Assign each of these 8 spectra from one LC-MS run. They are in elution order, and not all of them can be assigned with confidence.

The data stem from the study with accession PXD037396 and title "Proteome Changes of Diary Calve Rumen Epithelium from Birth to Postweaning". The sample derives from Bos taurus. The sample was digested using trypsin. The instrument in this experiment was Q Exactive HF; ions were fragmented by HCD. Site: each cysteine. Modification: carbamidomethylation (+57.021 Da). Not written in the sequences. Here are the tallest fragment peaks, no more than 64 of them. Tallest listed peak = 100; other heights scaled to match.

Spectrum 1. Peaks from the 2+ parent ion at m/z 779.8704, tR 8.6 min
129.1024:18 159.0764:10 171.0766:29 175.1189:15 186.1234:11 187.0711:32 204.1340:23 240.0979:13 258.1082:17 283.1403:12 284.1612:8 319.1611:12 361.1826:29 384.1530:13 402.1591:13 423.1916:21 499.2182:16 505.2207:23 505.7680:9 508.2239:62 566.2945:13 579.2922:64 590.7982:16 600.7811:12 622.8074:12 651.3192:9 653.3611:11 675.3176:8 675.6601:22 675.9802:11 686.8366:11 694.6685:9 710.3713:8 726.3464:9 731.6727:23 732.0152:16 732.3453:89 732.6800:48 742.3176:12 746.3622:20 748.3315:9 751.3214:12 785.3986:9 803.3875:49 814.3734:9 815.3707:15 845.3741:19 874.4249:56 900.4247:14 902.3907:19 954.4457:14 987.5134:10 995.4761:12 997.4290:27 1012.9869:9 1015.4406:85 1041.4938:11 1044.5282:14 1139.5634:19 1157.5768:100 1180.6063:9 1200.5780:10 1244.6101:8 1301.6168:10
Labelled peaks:
| m/z | ion |
|---|---|
| 204.1340 | y2 |
| 319.1611 | y3 |
| 505.2207 | y5 |
| 746.3622 | y7 |
| 803.3875 | y8 |
| 874.4249 | y9 |
| 987.5134 | y10 |
| 1044.5282 | y11 |
| 1157.5768 | y12 |
| 579.2922 | y12^2 |
| 1244.6101 | y13 |
| 622.8074 | y13^2 |
| 651.3192 | y14^2 |
| 686.8366 | y15^2 |
| 187.0711 | b2 |
| 258.1082 | b3 |
| 402.1591 | b5 |
| 129.1024 | y1-18 |
| 186.1234 | y2-18 |
| 1139.5634 | y12-18 |
| 240.0979 | b3-18 |
| 384.1530 | b5-18 |
| 159.0764 | a2 |
| 284.1612 | internal P[Oxidation]GI |
First choice: GEAGSP[Oxidation]GIAGP[Oxidation]KGEDGK
ID confidence: 0.75
Lower-ranked matches: another sequence or form - 0.25

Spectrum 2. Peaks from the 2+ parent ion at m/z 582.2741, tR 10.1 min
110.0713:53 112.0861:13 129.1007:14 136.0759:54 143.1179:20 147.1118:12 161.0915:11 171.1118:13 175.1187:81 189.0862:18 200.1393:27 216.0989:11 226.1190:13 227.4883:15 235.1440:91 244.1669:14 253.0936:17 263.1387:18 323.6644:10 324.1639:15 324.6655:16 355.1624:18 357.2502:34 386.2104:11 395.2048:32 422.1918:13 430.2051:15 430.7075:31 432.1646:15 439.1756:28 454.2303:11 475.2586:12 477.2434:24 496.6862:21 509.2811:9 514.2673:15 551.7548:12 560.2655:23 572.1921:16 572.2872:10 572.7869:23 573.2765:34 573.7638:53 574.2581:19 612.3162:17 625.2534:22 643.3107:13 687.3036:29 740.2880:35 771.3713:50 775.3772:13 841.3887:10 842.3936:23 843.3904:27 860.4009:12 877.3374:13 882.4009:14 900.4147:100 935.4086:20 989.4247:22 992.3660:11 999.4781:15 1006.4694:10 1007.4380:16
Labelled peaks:
| m/z | ion |
|---|---|
| 175.1187 | y1 |
| 386.2104 | y4 |
| 514.2673 | y5 |
| 643.3107 | y6 |
| 771.3713 | y8 |
| 900.4147 | y9 |
| 999.4781 | y10 |
| 263.1387 | b2 |
| 882.4009 | y9-18 |
| 235.1440 | a2 |
| 112.0861 | imm R-17 |
| 136.0759 | imm Y |
First choice: YVEGAEQGGPR via the M+1 peak
ID confidence: 0.90
Matched intensity: 32%
Backbone bonds with an ion: 7 of 10

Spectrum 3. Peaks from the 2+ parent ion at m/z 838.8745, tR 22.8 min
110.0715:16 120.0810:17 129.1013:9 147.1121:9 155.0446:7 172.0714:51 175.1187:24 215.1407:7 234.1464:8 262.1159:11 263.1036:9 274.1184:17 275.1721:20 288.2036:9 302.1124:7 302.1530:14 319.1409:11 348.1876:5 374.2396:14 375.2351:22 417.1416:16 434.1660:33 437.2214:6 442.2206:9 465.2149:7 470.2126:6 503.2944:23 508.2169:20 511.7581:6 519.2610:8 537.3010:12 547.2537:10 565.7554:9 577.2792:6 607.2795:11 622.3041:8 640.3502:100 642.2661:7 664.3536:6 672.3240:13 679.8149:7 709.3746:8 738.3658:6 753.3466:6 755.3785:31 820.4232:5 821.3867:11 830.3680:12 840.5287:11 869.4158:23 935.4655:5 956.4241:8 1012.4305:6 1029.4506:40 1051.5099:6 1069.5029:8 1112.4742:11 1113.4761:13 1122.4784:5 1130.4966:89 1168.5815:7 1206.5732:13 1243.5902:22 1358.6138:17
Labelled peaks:
| m/z | ion |
|---|---|
| 175.1187 | y1 |
| 288.2036 | y2 |
| 375.2351 | y3 |
| 503.2944 | y4 |
| 640.3502 | y5 |
| 755.3785 | y6 |
| 869.4158 | y7 |
| 1029.4506 | y8 |
| 1130.4966 | y9 |
| 565.7554 | y9^2 |
| 1243.5902 | y10 |
| 622.3041 | y10^2 |
| 1358.6138 | y11 |
| 679.8149 | y11^2 |
| 753.3466 | y12^2 |
| 172.0714 | b2 |
| 319.1409 | b3 |
| 434.1660 | b4 |
| 547.2537 | b5 |
| 738.3658 | y6-17 |
| 1012.4305 | y8-17 |
| 1112.4742 | y9-18 |
| 1113.4761 | y9-17 |
| 155.0446 | b2-17 |
| 302.1124 | b3-17 |
| 417.1416 | b4-17 |
| 519.2610 | a5 |
| 830.3680 | p-17^2 |
| 215.1407 | internal IT |
| 263.1036 | internal FD |
| 110.0715 | imm H |
| 120.0810 | imm F |
First choice: GNFDITCNN[Deamidated]HQSIR
ID confidence: 0.98
Matched intensity: 69%
Backbone bonds with an ion: 12 of 13

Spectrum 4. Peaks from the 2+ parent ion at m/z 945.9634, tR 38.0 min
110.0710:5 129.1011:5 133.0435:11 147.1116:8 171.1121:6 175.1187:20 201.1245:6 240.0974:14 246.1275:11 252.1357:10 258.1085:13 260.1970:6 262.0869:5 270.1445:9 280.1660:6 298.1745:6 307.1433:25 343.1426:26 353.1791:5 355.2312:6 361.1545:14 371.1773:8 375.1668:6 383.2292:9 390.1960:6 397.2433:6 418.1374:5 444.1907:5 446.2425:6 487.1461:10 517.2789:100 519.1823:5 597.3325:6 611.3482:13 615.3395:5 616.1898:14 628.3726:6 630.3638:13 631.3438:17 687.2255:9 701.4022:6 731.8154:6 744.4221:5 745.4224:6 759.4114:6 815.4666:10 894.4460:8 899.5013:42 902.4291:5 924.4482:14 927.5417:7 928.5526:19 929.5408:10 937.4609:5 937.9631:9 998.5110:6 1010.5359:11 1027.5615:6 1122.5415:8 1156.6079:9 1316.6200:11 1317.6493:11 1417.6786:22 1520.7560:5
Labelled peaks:
| m/z | ion |
|---|---|
| 147.1116 | y1 |
| 390.1960 | y3 |
| 631.3438 | y5 |
| 744.4221 | y6 |
| 815.4666 | y7 |
| 928.5526 | y8 |
| 1520.7560 | y14 |
| 258.1085 | b2 |
| 129.1011 | y1-18 |
| 240.0974 | b2-18 |
| 353.1791 | b3-18 |
| 937.4609 | p-17^2 |
| 937.9631 | p-17^2 13C |
First choice: EQLDSSN[Deamidated]STIAILQNEK
ID confidence: 0.85
Lower-ranked matches: another sequence or form - 0.15
Matched intensity: 17%
Backbone bonds with an ion: 8 of 16

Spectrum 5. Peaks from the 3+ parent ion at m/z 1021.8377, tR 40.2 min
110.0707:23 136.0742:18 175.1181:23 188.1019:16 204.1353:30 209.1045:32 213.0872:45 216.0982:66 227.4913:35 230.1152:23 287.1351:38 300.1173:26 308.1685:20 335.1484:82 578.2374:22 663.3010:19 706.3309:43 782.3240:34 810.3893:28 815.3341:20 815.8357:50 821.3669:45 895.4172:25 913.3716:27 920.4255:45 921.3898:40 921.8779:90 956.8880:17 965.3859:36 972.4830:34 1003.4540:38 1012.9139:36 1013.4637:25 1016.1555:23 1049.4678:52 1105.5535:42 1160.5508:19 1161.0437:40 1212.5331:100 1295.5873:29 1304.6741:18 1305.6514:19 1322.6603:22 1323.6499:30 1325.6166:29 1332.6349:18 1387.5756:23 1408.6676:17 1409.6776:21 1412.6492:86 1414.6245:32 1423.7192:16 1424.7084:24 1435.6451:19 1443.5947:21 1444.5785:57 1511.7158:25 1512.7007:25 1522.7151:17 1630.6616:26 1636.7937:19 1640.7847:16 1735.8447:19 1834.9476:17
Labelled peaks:
| m/z | ion |
|---|---|
| 175.1181 | y1 |
| 335.1484 | y2 |
| 578.2374 | y4 |
| 706.3309 | y5 |
| 920.4255 | y7 |
| 1049.4678 | y8 |
| 1212.5331 | y9 |
| 1325.6166 | y10 |
| 1412.6492 | y11 |
| 1511.7158 | y12 |
| 1161.0437 | y19^2 |
| 1332.6349 | y22^2 |
| 216.0982 | b2 |
| 287.1351 | b3 |
| 1323.6499 | b12 |
| 1424.7084 | b13 |
| 1305.6514 | b12-18 |
| 188.1019 | a2 |
| 1016.1555 | p-17^3 |
| 230.1152 | internal TQ |
| 110.0707 | imm H |
| 136.0742 | imm Y |
First choice: NTALETLHQN[Deamidated]SITQVSIYEVDKQDCR
ID confidence: 0.30
Lower-ranked matches: NTALETLHQNSITQVSIYEVDKQDCR via the M+1 peak - 0.25; NTALETLHQNSITQ[Deamidated]VSIYEVDKQDCR - 0.20; NTALETLHQ[Deamidated]NSITQVSIYEVDKQDCR - 0.10

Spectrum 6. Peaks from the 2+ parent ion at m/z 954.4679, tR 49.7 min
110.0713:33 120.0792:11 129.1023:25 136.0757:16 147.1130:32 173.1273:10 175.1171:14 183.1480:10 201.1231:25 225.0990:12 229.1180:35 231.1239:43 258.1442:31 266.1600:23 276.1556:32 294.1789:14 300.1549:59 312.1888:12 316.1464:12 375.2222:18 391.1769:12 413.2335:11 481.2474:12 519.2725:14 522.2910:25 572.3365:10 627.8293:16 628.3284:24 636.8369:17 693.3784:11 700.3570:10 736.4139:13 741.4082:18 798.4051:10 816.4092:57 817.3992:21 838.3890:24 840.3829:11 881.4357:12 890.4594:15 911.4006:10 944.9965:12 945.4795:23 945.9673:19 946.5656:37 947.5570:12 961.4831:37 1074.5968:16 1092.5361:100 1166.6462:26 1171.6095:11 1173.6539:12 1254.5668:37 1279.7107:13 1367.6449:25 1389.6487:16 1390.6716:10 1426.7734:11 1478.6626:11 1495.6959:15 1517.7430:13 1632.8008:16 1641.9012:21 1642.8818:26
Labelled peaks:
| m/z | ion |
|---|---|
| 147.1130 | y1 |
| 276.1556 | y2 |
| 391.1769 | y3 |
| 519.2725 | y4 |
| 816.4092 | y7 |
| 1254.5668 | y11 |
| 1367.6449 | y12 |
| 1495.6959 | y13 |
| 229.1180 | b2 |
| 300.1549 | b3 |
| 413.2335 | b4 |
| 1092.5361 | b10 |
| 1389.6487 | b13 |
| 1517.7430 | b14 |
| 1632.8008 | b15 |
| 881.4357 | b16^2 |
| 129.1023 | y1-18 |
| 258.1442 | y2-18 |
| 798.4051 | y7-18 |
| 1478.6626 | y13-17 |
| 201.1231 | a2 |
| 945.4795 | p-18^2 |
| 945.9673 | p-17^2 |
First choice: DLAIQLGMLDPAEKDEK, carrying a sodium ion in place of a proton (+21.982 Da) at an undetermined site
ID confidence: 0.90

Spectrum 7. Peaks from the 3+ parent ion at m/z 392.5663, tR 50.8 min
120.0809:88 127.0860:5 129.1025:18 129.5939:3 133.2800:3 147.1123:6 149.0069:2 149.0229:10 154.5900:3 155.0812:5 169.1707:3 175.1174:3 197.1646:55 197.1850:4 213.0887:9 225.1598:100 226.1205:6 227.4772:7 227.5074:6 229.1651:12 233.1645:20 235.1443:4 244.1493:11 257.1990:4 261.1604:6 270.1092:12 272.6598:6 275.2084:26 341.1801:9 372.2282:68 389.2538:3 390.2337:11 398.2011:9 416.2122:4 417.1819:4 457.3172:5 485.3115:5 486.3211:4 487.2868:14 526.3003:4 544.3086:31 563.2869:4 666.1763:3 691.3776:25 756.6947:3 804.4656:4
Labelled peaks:
| m/z | ion |
|---|---|
| 147.1123 | y1 |
| 275.2084 | y2 |
| 390.2337 | y3 |
| 487.2868 | y4 |
| 244.1493 | y4^2 |
| 544.3086 | y5 |
| 272.6598 | y5^2 |
| 691.3776 | y6 |
| 804.4656 | y7 |
| 225.1598 | b2 |
| 372.2282 | b3 |
| 485.3115 | b4 |
| 129.1025 | y1-18 |
| 257.1990 | y2-18 |
| 129.5939 | y2-17^2 |
| 235.1443 | y4-18^2 |
| 526.3003 | y5-18 |
| 197.1646 | a2 |
| 457.3172 | a4 |
| 127.0860 | internal GP-28 |
| 155.0812 | internal GP |
| 213.0887 | internal PD |
| 233.1645 | internal FI-28 |
| 261.1604 | internal FI |
| 270.1092 | internal GPD |
| 341.1801 | internal PDK |
| 398.2011 | internal GPDK |
| 120.0809 | imm F |
First choice: [Delta:H(2)C(2)]-VVFIFGPDKK
ID confidence: 0.90
Matched intensity: 87%
Backbone bonds with an ion: 8 of 9

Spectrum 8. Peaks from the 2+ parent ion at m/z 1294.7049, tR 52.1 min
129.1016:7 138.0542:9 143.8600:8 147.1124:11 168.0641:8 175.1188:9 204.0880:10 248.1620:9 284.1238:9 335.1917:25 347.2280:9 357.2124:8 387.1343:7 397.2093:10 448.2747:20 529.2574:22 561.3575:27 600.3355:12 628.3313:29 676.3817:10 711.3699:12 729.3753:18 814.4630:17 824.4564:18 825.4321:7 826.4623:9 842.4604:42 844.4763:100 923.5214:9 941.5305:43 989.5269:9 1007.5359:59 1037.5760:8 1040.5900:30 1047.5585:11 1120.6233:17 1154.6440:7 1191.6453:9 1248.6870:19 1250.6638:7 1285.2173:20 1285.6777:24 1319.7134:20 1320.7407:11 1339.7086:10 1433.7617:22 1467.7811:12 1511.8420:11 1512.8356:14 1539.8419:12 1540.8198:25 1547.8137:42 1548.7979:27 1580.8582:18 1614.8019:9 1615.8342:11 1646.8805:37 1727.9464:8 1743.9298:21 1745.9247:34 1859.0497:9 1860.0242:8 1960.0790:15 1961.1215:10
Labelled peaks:
| m/z | ion |
|---|---|
| 147.1124 | y1 |
| 248.1620 | y2 |
| 335.1917 | y3 |
| 448.2747 | y4 |
| 561.3575 | y5 |
| 676.3817 | y6 |
| 844.4763 | y8 |
| 1007.5359 | y9 |
| 1120.6233 | y10 |
| 1191.6453 | y11 |
| 1248.6870 | y12 |
| 1319.7134 | y13 |
| 1433.7617 | y14 |
| 1547.8137 | y15 |
| 1646.8805 | y16 |
| 1745.9247 | y17 |
| 1859.0497 | y18 |
| 1960.0790 | y19 |
| 357.2124 | b3 |
| 529.2574 | b5 |
| 628.3313 | b6 |
| 729.3753 | b7 |
| 842.4604 | b8 |
| 941.5305 | b9 |
| 1040.5900 | b10 |
| 1154.6440 | b11 |
| 1339.7086 | b13 |
| 1467.7811 | b15 |
| 1580.8582 | b16 |
| 1743.9298 | b17 |
| 129.1016 | y1-18 |
| 826.4623 | y8-18 |
| 989.5269 | y9-18 |
| 1727.9464 | y17-18 |
| 397.2093 | b4-17 |
| 711.3699 | b7-18 |
| 824.4564 | b8-18 |
| 825.4321 | b8-17 |
| 923.5214 | b9-18 |
| 1250.6638 | b12-18 |
| 600.3355 | a6 |
| 814.4630 | a8 |
| 1285.2173 | p-18^2 |
| 1285.6777 | p-17^2 |
| 284.1238 | internal PAD |
First choice: KEVGDVTIVVNNAGAIYPADLLSTK via the M+1 peak
ID confidence: 0.99
Matched intensity: 81%
Backbone bonds with an ion: 20 of 24